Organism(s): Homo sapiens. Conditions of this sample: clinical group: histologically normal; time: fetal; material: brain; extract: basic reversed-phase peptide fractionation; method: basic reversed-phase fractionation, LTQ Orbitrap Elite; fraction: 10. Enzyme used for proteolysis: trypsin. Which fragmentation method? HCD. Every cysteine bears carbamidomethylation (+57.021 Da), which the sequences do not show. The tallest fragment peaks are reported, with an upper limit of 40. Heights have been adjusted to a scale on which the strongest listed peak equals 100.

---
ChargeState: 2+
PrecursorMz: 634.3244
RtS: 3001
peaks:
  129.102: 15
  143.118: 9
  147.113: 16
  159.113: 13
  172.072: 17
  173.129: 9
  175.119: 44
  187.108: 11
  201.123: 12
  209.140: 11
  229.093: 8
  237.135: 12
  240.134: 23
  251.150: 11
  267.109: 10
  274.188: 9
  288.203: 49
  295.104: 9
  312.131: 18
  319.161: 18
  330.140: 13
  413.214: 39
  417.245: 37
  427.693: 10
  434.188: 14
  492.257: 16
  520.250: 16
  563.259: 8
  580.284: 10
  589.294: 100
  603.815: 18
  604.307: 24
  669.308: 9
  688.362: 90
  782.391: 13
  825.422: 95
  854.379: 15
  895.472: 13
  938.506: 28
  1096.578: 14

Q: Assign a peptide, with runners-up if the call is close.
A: [Carbamyl]-QGTLHVGDEIR
Estimated confidence: firm, 99%

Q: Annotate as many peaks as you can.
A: 175.119: y1 | 288.203: y2 | 417.245: y3 | 589.294: y5 | 688.362: y6 | 825.422: y7 | 413.214: y7++ | 938.506: y8 | 1096.578: y10 | 172.072: b1 | 229.093: b2 | 330.140: b3 | 580.284: b5 | 312.131: b3-H2O | 563.259: b5-NH3 | 209.140: internal-HV-CO | 237.135: internal-HV | 251.150: internal-LH

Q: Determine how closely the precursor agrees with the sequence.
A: +2.0 ppm, based on a calculated m/z of 634.3231.

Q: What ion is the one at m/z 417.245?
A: What appears at m/z 417.245 is y3, namely the last 3 residues (EIR), charge 1+.